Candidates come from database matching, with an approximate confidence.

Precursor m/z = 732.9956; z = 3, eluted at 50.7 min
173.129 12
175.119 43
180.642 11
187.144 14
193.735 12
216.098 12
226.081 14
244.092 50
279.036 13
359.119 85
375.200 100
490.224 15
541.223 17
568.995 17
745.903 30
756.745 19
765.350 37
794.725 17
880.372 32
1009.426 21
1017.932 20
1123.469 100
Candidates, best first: {"NEDVTIVM[+15.9949]GVNEDQFDAER": 0.99}
Elemental formula: C90H141N25O37S; Theoretical neutral mass: 2195.9641 Da; Share of listed intensity explained: 76%; Backbone bonds with an ion: 9 of 18; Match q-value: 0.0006; Residues the ladder does not order: N1-E2, V4-V10, Q14-F15, A17-E18
What each peak is:
1123.469,y9
375.200,y3
359.119,b3
244.092,b2
175.119,y1
765.350,y6
880.372,y7
1009.426,y8
541.223,b5-H2O
490.224,y4
226.081,b2-H2O
216.098,a2

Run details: The sample: organism: Bacillus sp. Cleaved with trypsin.